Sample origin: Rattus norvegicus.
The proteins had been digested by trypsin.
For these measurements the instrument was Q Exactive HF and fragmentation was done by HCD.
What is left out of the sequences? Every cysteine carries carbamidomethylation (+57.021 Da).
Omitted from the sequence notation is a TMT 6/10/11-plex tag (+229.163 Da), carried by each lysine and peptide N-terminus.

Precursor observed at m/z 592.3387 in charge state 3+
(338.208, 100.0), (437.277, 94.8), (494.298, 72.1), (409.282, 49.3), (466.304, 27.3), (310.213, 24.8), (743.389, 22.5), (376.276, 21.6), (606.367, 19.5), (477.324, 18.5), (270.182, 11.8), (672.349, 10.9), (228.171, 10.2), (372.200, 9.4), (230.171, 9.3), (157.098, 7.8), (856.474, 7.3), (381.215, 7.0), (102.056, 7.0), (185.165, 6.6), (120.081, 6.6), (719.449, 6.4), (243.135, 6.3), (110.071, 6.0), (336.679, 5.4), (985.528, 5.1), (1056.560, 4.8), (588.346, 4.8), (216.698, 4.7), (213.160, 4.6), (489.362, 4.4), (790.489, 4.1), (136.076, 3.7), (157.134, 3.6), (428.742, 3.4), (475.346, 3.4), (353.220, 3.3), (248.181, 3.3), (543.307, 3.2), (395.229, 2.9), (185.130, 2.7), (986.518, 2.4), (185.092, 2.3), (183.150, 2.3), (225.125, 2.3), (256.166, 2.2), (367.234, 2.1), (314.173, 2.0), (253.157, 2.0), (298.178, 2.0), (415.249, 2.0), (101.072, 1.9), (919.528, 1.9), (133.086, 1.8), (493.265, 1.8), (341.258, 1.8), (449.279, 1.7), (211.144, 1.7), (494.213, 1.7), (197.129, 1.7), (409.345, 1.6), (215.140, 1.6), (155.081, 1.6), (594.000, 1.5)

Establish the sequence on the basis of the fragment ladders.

For precursor m/z 592.3387 and charge 3+: neutral mass 1773.994 Da.

Take water plus a proton (19.018) as the start and read the y series from the C-terminus:
y1 376.276: +357.258 = K(+229.16)
y2 477.324: +101.048 = T
y3 606.367: +129.043 = E
y4 719.449: +113.082 = L/I
y5 790.489: +71.040 = A
y6 919.528: +129.039 = E
MH+ - last y ion: 855.47 = a gap, not read here

Reading the b ions from the N-terminus, with a proton (1.007) as the start:
b2 415.249: +414.242 = a gap that may be A + N, or G + Q, after taking off the terminal +229.16 (this step gives no order)
b3 543.307: +128.058 = Q
b4 672.349: +129.042 = E
b5 743.389: +71.040 = A
b6 856.474: +113.085 = L/I
b7 985.528: +129.054 = E
b8 1056.560: +71.032 = A

Reading, N- to C-terminus: <414.242>QEALEALETK (unresolved stretches are given as masses). Mass does not tell L from I, so L stands for either.

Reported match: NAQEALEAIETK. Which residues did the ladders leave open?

- [+229.1629]-NA: calculated 414.243, observed 414.242
Calculated mass 1773.988 Da; observed 1773.994 Da.

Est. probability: 99%
Fragment matches:
  101.072 imm. Q
  102.056 imm. E
  230.171 intact tag
  376.276 y1
  415.249 b2
  477.324 y2
  543.307 b3
  606.367 y3
  672.349 b4
  719.449 y4
  743.389 b5
  790.489 y5
  856.474 b6
  919.528 y6
  985.528 b7
  1056.560 b8